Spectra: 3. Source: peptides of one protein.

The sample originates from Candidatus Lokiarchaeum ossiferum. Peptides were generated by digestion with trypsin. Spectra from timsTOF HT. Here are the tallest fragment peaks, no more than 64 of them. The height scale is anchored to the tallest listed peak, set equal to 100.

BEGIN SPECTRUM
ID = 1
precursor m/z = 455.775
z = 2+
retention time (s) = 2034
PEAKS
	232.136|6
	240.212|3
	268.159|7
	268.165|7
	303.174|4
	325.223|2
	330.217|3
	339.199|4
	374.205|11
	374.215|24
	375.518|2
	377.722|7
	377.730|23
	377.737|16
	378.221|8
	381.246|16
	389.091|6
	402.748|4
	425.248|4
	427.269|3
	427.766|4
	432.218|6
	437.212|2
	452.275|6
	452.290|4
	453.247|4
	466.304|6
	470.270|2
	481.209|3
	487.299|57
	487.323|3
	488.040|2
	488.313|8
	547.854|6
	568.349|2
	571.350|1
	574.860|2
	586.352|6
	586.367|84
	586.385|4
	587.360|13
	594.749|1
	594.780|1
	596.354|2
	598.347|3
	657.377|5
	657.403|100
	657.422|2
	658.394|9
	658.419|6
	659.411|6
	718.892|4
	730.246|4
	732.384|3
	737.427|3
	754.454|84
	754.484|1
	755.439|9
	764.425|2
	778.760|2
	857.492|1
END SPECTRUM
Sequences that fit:
1. GVPAVLAAGR (very strong)
Ion assignments:
657.40 y7
754.45 y8
586.37 y6
487.30 y5
374.22 y4
377.73 y8^2
381.25 int(PAVL)
268.17 int(VPA)
232.14 y2
303.17 y3
737.43 y8-NH3
427.27 y9^2
470.27 y5-NH3

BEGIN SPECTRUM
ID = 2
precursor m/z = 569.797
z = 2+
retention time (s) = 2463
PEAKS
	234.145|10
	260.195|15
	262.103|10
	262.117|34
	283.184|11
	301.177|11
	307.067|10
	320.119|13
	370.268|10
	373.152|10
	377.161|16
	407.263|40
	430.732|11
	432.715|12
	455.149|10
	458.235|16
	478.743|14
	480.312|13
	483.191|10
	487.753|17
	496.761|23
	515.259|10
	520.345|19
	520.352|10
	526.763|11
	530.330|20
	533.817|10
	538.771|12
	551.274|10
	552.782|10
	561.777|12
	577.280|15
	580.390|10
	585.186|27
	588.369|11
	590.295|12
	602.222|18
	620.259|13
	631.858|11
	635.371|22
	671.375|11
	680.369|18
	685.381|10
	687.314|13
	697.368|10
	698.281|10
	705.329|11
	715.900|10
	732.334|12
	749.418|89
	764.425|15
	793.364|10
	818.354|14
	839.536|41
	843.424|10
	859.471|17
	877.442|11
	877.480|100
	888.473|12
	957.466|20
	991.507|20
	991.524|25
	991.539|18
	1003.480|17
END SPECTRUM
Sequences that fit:
1. FNQNDIFIK (very strong)
Ion assignments:
877.48 y7
749.42 y6
407.26 y3
262.12 b2
991.52 y8
635.37 y5
602.22 b5-NH3
487.75 y8-NH3^2
859.47 y7-H2O
260.20 y2
732.33 b6
430.73 y7-NH3^2
373.15 b3-NH3
520.35 y4

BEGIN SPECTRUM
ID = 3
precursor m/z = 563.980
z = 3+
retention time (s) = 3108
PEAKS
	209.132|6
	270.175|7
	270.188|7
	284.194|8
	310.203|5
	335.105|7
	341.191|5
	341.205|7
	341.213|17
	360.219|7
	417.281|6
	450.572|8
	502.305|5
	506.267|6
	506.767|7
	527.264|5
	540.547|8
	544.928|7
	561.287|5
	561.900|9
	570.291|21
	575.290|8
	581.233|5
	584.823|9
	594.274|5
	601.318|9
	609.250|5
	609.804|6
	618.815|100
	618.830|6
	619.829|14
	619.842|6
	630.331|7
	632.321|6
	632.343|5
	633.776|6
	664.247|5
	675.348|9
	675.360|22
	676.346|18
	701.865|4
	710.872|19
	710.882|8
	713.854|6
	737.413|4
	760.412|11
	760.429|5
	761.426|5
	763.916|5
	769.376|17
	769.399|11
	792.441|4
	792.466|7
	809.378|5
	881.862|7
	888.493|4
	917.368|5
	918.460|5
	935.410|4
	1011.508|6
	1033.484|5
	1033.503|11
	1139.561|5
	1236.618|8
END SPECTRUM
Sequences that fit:
1. GIVALPEIQHALEDGK (very strong)
Ion assignments:
618.82 y11^2
675.36 y12^2
570.29 y10^2
710.87 y13^2
769.38 y7
341.21 b4
760.41 y14^2
284.19 int(IVA)
1236.62 y11
609.80 y11-H2O^2
632.32 y6
561.29 y5
1139.56 y10
701.87 y13-H2O^2

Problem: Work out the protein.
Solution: Uncharacterized protein (NEF87_002545, A0ABY6HRX1).

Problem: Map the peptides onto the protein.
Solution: GIVALPEIQHALEDGK (24-39), FNQNDIFIK (115-123), GVPAVLAAGR (132-141).

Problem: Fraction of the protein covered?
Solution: Residue count: 35 covered of 268 total (13%).